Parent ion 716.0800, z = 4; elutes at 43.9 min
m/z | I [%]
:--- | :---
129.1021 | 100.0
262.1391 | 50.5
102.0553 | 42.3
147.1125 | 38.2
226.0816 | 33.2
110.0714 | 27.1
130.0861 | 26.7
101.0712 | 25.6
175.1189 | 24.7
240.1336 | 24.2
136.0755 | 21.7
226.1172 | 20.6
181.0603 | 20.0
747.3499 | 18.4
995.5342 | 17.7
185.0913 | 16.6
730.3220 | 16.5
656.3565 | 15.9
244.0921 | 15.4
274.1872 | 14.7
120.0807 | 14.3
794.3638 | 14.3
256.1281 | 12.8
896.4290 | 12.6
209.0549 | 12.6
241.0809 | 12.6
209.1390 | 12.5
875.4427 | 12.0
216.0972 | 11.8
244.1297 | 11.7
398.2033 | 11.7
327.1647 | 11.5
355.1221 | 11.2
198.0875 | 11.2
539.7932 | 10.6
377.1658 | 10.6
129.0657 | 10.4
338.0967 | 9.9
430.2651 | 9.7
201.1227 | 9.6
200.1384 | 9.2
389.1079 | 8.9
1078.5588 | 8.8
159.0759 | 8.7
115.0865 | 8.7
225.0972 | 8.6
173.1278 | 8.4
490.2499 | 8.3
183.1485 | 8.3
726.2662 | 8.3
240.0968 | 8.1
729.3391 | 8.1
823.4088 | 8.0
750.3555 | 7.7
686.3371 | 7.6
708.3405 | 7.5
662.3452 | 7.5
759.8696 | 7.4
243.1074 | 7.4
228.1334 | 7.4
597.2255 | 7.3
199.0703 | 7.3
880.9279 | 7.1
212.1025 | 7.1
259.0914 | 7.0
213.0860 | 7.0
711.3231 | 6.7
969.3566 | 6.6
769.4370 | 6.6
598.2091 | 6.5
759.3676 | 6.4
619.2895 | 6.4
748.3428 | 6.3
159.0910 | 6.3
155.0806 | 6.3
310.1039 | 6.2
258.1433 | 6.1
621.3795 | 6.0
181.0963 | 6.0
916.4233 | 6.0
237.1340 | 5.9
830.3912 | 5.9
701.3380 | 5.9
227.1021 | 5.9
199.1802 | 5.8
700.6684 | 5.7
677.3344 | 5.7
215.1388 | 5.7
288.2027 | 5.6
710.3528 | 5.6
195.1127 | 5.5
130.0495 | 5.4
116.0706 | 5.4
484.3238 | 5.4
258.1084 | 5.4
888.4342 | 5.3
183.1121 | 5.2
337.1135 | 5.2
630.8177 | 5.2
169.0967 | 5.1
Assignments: 147.1125 y(1) | 262.1391 y(2) | 377.1658 y(3) | 490.2499 y(4) | 619.2895 y(5) | 747.3499 y(6) | 875.4427 y(7) | 630.8177 y(11)++ | 759.3676 y(13)++ | 823.4088 y(14)++ | 880.9279 y(15)++ | 243.1074 b(2) | 748.3428 b(19)+++ | 129.1021 y(1)-H2O | 130.0861 y(1)-NH3 | 244.1297 y(2)-H2O | 729.3391 y(6)-H2O | 730.3220 y(6)-NH3 | 686.3371 y(12)-NH3++ | 750.3555 y(13)-H2O++ | 225.0972 b(2)-H2O | 226.0816 b(2)-NH3 | 355.1221 b(3)-NH3 | 597.2255 b(5)-H2O | 598.2091 b(5)-NH3 | 726.2662 b(6)-H2O | 101.0712 a(1) | 102.0553 immonium E | 759.8696 y(13)++ iso1
Call: QNENEEEN(deam)LDKEQTGNLKQELDDK (confidence 60%); or QNENEEENLDKEQTGNLKQELDDK picked at isotope +1 (confidence 25%); or QNENEEENLDKEQ(deam)TGNLKQELDDK (confidence 10%)
Source protein: ATP-dependent RNA helicase DDX24 (DDX24, Q9GZR7) | Position in protein: 353-376 | Organism: Homo sapiens | Neutral mass: 2860.291 Da

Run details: The biological material was derived from Homo sapiens. Sample details: material: peripheral blood mononuclear cells; treatment: inflammatory stimulation; extract: nuclear proteins; method: Q Exactive LC-MS/MS. Proteolysis was carried out with trypsin. Fragmentation technique: HCD.